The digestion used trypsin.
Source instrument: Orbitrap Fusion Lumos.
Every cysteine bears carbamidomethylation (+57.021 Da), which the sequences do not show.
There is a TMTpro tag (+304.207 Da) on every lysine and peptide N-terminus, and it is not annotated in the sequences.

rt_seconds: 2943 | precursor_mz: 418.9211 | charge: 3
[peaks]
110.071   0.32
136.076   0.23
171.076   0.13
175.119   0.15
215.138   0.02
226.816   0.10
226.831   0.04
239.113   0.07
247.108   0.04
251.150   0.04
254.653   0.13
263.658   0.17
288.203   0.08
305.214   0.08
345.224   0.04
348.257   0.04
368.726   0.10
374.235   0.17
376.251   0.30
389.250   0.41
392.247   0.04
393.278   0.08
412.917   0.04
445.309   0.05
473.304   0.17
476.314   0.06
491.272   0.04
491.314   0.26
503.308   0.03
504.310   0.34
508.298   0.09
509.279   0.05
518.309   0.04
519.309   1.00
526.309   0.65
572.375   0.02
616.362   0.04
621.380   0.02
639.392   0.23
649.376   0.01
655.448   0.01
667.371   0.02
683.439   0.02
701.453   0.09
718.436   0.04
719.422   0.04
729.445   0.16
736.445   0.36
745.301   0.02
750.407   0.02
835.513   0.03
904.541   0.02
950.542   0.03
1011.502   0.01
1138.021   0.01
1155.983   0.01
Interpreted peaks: 175.119 y1 +R | 288.203 y2 +L | 389.250 y3 +T | 526.309 y4 +H | 263.658 y4^2 | 639.392 y5 +L | 736.445 y6 +P | 368.726 y6^2 | 835.513 y7 +V | 519.309 b2 +S(+27.99)V | 616.362 b3 +P | 729.445 b4 +L | 508.298 y4-H2O | 509.279 y4-NH3 | 254.653 y4-H2O^2 | 621.380 y5-H2O | 718.436 y6-H2O | 719.422 y6-NH3 | 392.247 a1 | 491.314 a2 | 701.453 a4 | 412.917 p-H2O^3 | 215.138 internal TL | 239.113 internal HT | 251.150 internal LH | 110.071 H immonium | 305.214 tag ion
Candidate peptides: {"S(+27.99)VPLHTLR": 0.55}
Measured neutral mass: 1253.741 Da